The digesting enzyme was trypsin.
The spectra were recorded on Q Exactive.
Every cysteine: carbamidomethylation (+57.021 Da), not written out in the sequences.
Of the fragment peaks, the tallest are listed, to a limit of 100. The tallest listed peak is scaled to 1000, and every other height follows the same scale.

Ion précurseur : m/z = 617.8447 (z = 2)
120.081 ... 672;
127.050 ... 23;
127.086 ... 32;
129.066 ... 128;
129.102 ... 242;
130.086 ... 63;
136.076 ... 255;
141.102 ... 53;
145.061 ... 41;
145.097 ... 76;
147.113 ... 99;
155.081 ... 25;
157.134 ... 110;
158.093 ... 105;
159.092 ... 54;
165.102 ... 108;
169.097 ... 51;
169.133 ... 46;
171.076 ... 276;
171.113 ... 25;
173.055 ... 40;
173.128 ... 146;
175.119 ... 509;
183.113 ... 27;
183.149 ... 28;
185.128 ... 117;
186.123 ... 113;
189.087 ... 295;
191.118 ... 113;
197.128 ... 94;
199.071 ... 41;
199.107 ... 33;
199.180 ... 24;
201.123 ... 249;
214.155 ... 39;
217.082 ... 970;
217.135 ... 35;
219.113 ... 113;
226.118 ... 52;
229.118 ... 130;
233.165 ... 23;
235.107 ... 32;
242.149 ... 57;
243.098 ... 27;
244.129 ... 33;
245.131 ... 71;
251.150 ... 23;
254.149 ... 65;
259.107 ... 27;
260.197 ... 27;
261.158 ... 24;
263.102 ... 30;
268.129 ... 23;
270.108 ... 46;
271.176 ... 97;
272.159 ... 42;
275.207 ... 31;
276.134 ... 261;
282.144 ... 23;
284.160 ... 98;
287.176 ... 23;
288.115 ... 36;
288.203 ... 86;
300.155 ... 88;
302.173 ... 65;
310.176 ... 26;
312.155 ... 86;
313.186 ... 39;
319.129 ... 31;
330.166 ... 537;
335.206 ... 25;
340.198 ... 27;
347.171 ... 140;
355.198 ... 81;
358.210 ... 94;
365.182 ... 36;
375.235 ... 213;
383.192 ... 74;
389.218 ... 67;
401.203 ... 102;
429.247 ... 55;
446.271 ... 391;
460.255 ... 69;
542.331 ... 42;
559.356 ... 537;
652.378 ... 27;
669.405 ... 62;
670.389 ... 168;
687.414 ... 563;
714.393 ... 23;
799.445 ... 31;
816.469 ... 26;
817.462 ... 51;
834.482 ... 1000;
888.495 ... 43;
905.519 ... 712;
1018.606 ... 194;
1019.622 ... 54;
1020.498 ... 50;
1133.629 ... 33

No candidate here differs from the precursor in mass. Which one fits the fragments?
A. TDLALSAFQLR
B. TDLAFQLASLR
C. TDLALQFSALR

Option B.

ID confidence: 99%
Assigned peaks: 120.081 (imm. F), 157.134 (internal LA-CO), 158.093 (y1-NH3), 173.128 (internal SL-CO), 175.119 (y1), 183.113 (internal SL-H2O), 185.128 (internal LA), 189.087 (a2), 191.118 (internal AF-CO), 199.071 (b2-H2O), 201.123 (internal SL), 214.155 (internal QL-CO), 217.082 (b2), 219.113 (internal AF), 229.118 (internal DL), 242.149 (internal QL), 254.149 (internal LAS-H2O), 271.176 (y2-NH3), 272.159 (internal LAS), 276.134 (internal FQ), 288.203 (y2), 300.155 (internal DLA), 302.173 (a3), 312.155 (b3-H2O), 313.186 (internal QLA), 330.166 (b3), 335.206 (y6-H2O²⁺), 347.171 (internal AFQ), 358.210 (y3-NH3), 375.235 (y3), 383.192 (b4-H2O), 389.218 (internal FQL), 401.203 (b4), 429.247 (y4-NH3), 446.271 (y4), 460.255 (internal LAFQ), 542.331 (y5-NH3), 559.356 (y5), 669.405 (y6-H2O), 670.389 (y6-NH3), 687.414 (y6), 816.469 (y7-H2O), 817.462 (y7-NH3), 834.482 (y7), 888.495 (y8-NH3), 905.519 (y8), 1018.606 (y9), 1133.629 (y10)